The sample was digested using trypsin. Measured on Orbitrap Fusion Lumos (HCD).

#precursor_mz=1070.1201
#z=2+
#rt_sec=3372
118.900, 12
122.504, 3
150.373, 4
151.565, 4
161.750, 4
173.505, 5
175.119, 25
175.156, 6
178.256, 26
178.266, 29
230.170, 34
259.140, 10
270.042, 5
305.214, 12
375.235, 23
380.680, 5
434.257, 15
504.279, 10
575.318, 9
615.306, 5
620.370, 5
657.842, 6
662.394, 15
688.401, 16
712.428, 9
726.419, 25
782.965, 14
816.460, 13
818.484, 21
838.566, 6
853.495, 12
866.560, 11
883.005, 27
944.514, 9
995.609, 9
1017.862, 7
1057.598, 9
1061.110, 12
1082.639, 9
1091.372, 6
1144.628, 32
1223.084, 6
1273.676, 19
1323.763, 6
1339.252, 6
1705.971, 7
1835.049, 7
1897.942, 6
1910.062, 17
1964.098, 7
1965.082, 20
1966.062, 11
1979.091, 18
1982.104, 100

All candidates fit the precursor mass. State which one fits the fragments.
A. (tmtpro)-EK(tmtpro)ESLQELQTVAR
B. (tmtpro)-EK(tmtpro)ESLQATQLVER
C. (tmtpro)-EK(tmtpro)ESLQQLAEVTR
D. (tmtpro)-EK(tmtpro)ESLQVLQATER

Pick C, (tmtpro)-EK(tmtpro)ESLQQLAEVTR. Matched b and y ion counts: 15 for A, 15 for B, 22 for C and 15 for D.

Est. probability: 99%
Matched peaks: 1144.628 [y(10)], 883.005 [b(10)++], 175.119 [y(1)], 726.419 [b(7)++], 375.235 [y(3)], 818.484 [b(9)++], 1273.676 [y(11)], 688.401 [y(6)], 662.394 [b(6)++], 434.257 [b(1)], 782.965 [b(8)++], 816.460 [y(7)], 1061.110 [precursor-H2O++], 305.214 [intact tag], 853.495 [y(12)++], 866.560 [b(2)], 259.140 [y(2)-NH3], 504.279 [y(4)], 944.514 [y(8)], 575.318 [y(5)], 1057.598 [y(9)], 995.609 [b(3)], 1082.639 [b(4)], 1705.971 [y(12)], 1323.763 [b(6)], 838.566 [a(2)]